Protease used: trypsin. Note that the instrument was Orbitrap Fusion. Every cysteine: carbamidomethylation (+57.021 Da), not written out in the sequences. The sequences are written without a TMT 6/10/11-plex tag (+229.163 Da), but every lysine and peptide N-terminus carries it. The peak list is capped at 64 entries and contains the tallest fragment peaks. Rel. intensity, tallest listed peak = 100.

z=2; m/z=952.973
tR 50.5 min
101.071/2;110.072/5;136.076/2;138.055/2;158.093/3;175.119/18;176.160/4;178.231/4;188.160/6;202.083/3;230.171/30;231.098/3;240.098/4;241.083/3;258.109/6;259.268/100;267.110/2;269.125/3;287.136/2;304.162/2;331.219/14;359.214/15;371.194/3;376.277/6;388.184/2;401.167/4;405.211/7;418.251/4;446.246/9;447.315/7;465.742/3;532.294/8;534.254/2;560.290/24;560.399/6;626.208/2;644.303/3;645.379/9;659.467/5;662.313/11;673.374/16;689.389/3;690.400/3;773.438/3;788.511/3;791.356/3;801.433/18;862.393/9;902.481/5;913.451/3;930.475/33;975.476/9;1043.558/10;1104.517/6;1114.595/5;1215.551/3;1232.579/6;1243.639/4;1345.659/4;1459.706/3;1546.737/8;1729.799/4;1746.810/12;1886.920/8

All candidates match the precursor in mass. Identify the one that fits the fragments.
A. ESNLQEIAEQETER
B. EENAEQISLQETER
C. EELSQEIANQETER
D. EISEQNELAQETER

Which one? A, ESNLQEIAEQETER. Tally of matched b and y ions: 22 for A, 8 for B, 8 for C and 10 for D.

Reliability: almost certain
Marked peaks: b6 = 930.475, tag ion = 230.171, b3 = 560.290, b5 = 801.433, y1 = 175.119, b4 = 673.374, b1 = 359.214, a1 = 331.219, y5 = 662.313, b7 = 1043.558, y8 = 975.476, a4 = 645.379, y7 = 862.393, b2 = 446.246, y13 = 1546.737, a3 = 532.294, y3 = 405.211, y9 = 1104.517, y10 = 1232.579, int(QE) = 258.109, b8 = 1114.595, a6 = 902.481, int(QE-18) = 240.098, a2 = 418.251, y11 = 1345.659, b9 = 1243.639, y1-17 = 158.093, b6-17 = 913.451, y6 = 791.356, int(LQE) = 371.194, int(ET) = 231.098, y12 = 1459.706, a5 = 773.438, int(SN) = 202.083, y10-17 = 1215.551, y5-18 = 644.303, y2-17 = 287.136, y4 = 534.254, imm Q = 101.071, y3-17 = 388.184, y2 = 304.162